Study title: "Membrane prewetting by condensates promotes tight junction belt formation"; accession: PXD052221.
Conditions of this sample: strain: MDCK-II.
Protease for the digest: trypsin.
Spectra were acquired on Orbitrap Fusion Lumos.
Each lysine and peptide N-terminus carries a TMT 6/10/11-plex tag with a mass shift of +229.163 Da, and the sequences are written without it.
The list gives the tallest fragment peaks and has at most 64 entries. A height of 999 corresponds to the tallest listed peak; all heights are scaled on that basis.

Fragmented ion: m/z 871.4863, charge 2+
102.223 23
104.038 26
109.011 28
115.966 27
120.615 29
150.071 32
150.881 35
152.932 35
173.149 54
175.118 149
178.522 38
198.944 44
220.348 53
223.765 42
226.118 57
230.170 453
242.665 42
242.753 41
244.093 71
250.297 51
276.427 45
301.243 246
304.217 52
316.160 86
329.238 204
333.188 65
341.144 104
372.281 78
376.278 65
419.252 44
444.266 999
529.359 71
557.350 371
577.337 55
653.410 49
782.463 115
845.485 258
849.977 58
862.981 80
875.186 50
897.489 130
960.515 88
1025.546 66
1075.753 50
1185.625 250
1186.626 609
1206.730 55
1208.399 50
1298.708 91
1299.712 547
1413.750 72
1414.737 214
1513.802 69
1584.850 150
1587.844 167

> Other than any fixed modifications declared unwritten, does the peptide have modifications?
No reportable modification.

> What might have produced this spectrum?
VDLPQDQLTAVTGR
Match probability: 99%
Not ruled out: none

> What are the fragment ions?
y1+ = 175.118, int(PQ) = 226.118, intact tag = 230.170, int(QD) = 244.093, a1+ = 301.243, y3-NH3+ = 316.160, b1+ = 329.238, y3+ = 333.188, int(PQD) = 341.144, b2+ = 444.266, a3+ = 529.359, b3+ = 557.350, b5+ = 782.463, y8+ = 845.485, parent-NH3++ = 862.981, b6+ = 897.489, y9+ = 960.515, b7+ = 1025.546, y11+ = 1185.625, y12+ = 1298.708